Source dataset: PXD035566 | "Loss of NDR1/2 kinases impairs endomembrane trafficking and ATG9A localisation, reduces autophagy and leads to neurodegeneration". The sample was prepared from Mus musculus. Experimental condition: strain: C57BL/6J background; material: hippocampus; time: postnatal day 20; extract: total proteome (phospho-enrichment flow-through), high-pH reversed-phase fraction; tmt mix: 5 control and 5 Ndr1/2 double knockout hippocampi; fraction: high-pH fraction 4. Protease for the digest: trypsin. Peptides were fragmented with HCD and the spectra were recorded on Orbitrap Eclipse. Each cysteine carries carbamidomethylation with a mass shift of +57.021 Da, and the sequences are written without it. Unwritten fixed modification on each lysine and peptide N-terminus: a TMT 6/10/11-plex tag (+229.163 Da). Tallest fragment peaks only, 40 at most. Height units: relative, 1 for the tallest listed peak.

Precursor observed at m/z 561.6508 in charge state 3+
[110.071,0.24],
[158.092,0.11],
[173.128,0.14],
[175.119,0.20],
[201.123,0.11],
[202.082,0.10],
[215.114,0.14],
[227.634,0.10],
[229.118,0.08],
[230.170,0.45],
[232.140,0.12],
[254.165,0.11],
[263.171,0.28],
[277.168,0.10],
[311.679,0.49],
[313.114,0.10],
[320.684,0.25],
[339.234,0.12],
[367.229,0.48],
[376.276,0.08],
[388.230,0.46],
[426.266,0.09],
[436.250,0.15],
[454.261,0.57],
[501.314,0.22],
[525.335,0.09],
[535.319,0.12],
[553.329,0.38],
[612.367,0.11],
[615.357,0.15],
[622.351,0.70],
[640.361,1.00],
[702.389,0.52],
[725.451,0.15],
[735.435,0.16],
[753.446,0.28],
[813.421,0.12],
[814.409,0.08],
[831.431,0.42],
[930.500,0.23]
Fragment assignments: 640.361 is b4, 622.351 is b4-H2O, 454.261 is b2, 702.389 is y7, 311.679 is b4-H2O^2, 367.229 is b1, 388.230 is y4, 230.170 is whole tag, 831.431 is y8, 553.329 is b3, 753.446 is b5, 320.684 is b4^2, 110.071 is imm H, 930.500 is y9, 501.314 is y5, 175.119 is y1, 735.435 is b5-H2O, 615.357 is y6, 436.250 is b2-H2O, 725.451 is a5, 173.128 is int SI-CO, 215.114 is y2-NH3, 232.140 is y2, 813.421 is y8-H2O, 339.234 is a1, 535.319 is b3-H2O, 612.367 is a4, 158.092 is y1-NH3, 201.123 is int SI, 277.168 is b3^2, 227.634 is b2^2, 202.082 is int SN, 525.335 is a3, 426.266 is a2, 814.409 is y8-NH3, 229.118 is int VE
Best candidate: HSVSIVESNLGVGR (high, 99%)
Modified residues: only the fixed ones | Precursor mass error: -0.5 ppm | Explained intensity: 94% | Cleavages seen: 12 of 13 | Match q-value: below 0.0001 | Taxon: Mus musculus | Measured neutral mass: 1681.931 Da